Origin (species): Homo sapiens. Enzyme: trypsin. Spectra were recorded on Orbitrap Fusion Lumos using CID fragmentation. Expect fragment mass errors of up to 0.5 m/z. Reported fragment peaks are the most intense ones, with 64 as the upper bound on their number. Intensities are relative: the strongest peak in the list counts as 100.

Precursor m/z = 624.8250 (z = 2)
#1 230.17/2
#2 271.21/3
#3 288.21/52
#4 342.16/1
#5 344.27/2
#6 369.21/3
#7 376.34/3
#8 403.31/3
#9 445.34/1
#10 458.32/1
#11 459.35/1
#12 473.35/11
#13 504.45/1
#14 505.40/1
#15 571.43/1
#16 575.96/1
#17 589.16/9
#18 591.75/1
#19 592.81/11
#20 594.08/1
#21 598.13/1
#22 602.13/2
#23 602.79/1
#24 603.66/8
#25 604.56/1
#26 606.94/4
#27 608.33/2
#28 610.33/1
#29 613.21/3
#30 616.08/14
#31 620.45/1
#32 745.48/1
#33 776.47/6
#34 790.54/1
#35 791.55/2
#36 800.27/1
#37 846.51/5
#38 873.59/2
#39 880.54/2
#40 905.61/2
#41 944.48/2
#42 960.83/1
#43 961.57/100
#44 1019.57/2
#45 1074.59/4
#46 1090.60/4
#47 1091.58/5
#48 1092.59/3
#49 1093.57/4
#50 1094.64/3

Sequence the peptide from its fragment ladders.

Neutral mass 1247.635 Da (precursor m/z 624.8250, 2+).

y series, C-terminal end first, starting from the mass of water plus a proton (19.018):
y2 288.21: +269.19 = maybe L/I + R; order not shown
y3 403.31: +115.10 = D
y ion 776.47: +373.16 = a gap of unknown composition
y ion 905.61: +129.14 = E
The gap from the last y ion to the whole peptide (MH+) is 343.03, which corresponds to N with the terminal +229.16

b ions, from the N-terminus, starting at a proton (1.007):
b1 344.27: +343.26 = N with the terminal +229.16
b2 473.35: +129.08 = E
b ion 846.51: +373.16 = a gap of unknown composition
b ion 961.57: +115.06 = D
b ion 1074.59: +113.02 = L/I
From: last b ion; to: whole peptide (MH+ - H2O); difference: 156.04 = R

From these steps alone: (tmt)-NE[373.16]DLR. L = Leu or Ile.

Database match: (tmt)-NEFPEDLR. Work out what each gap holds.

Gap 373.16 -> FPE (373.164)
Whole peptide: calculated 1247.635 Da, measured 1247.635.

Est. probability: 98%
Ions assigned:
b6: 961.57
y2: 288.21
precursor-H2O^2: 616.08
b2: 473.35
y6: 776.47
b5: 846.51
b7: 1074.59
y3: 403.31
y2-NH3: 271.21
b1: 344.27
y7: 905.61
b6-NH3: 944.48